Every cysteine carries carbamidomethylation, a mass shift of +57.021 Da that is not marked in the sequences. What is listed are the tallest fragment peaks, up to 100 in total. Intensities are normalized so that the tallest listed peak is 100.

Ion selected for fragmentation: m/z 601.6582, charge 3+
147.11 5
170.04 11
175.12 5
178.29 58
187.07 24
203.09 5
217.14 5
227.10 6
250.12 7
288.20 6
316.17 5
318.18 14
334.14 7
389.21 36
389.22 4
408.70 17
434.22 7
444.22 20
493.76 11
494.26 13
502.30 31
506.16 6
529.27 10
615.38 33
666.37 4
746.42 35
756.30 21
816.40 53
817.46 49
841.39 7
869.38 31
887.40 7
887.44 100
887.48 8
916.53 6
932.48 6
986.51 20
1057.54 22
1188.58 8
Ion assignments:
* 147.11 = y1
* 318.18 = y3
* 389.21 = y4
* 502.30 = y5
* 615.38 = y6
* 746.42 = y7
* 817.46 = y8
* 916.53 = y9
* 434.22 = b3
* 816.40 = b7
* 408.70 = b7++
* 887.44 = b8
* 444.22 = b8++
* 986.51 = b9
* 493.76 = b9++
* 1057.54 = b10
* 529.27 = b10++
* 1188.58 = b11
* 250.12 = a2
* 187.07 = AD internal
* 203.09 = AM internal
* 316.17 = AML internal
* 494.26 = b9++ M+1
What it could be:
#1 NYRPVADAVAMLLAGNK [high]
PTMs: none; Molecular formula: C79H131N23O23S; Calculated monoisotopic mass: 1801.9509 Da; Precursor mass error: +1.0 ppm; Backbone bonds with an ion: 10 of 16; Protein: RNA polymerase-associated protein RapA (rapA, P60241); Residues the ladder does not order: N1-R3, P4-D7, G15-N16

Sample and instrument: The sample was taken from Escherichia coli. The sample: run type: fraction series; strain: K12; material: affinity pull-down eluate from cell lysate; genotype: SPA-tagged nusG; treatment: anti-FLAG pull-down, bait NusG; extract: sulfo-SDA crosslinked tryptic peptides, peptide size exclusion fraction; fraction: SEC fraction 06. The enzyme used for digestion was trypsin. Instrument of acquisition: Orbitrap Fusion Lumos.